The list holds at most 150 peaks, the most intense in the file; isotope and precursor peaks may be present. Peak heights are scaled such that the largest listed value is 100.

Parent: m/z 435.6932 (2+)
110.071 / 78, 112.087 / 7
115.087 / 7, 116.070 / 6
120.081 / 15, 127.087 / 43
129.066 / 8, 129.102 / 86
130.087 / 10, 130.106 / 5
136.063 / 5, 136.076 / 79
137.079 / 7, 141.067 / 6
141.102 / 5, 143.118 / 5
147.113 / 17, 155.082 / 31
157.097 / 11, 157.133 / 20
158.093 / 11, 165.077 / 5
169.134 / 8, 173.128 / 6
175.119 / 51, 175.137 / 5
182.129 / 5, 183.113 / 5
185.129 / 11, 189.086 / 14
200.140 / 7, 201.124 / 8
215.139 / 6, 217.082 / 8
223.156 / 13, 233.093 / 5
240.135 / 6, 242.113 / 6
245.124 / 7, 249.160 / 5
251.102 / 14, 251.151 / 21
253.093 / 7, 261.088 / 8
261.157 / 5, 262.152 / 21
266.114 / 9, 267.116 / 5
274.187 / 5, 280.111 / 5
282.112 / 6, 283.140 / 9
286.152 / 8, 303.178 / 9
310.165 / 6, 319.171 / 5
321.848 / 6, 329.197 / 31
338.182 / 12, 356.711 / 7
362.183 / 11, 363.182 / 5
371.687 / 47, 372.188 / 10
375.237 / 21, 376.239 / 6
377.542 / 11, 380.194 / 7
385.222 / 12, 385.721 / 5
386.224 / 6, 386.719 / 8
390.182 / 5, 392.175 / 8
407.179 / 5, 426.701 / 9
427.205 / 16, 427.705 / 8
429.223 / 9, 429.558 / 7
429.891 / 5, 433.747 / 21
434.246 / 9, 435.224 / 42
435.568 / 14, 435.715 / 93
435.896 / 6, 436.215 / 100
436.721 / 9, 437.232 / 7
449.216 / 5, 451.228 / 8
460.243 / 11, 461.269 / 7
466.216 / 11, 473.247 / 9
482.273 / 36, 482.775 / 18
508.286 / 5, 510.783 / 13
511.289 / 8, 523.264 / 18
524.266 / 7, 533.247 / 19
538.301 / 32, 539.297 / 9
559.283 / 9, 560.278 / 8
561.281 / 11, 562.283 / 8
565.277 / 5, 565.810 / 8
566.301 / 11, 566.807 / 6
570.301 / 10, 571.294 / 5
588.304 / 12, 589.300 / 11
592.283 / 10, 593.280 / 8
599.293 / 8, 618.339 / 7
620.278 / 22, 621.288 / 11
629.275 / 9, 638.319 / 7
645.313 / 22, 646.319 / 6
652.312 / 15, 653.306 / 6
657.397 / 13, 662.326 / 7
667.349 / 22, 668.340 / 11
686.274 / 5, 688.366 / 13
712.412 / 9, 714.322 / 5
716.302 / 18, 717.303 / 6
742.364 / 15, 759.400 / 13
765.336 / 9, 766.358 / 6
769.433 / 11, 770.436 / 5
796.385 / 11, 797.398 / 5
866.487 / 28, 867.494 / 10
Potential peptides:
- GPSYGM[+15.9949]SR (98%)
Monoisotopic mass: 869.3702 Da
Backbone bonds with an ion: 6 of 7
Protein match: Transgelin (Tagln, P37804)
Species: Mus musculus
Order taken from the database: G5-M6
Peak assignments:
175.119 y1+
262.152 y2+
466.216 y4+
629.275 y5+
716.302 y6+
407.179 y7++
155.082 b2+
242.113 b3+
158.093 y1-NH3+
245.124 y2-NH3+
565.277 y5-CH4SO+
127.087 a2+
112.087 imm(R-NH3)
136.076 imm(Y)
137.079 imm(Y) iso1
717.303 y6+ iso1
Likely co-fragmented peptide: HLEKEEYISR, charge 3, m/z 435.23; its peaks: b2+ 251.151, y3+ 375.237, b3+ 380.194, b4+ 508.286, y4+ 538.301, y6+ 796.385

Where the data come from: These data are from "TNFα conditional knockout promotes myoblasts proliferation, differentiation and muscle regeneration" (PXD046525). Taxonomy: Mus musculus. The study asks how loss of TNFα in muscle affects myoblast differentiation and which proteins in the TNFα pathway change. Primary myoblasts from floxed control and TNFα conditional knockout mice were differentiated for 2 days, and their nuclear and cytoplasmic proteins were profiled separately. Experimental condition: material: primary myoblasts; genotype: floxed control (Tnf flox); time: 2 days differentiation; extract: nuclear protein fraction. Digestion of the proteins employed trypsin. Fragmentation was carried out by HCD, with Orbitrap Exploris 480 as the instrument.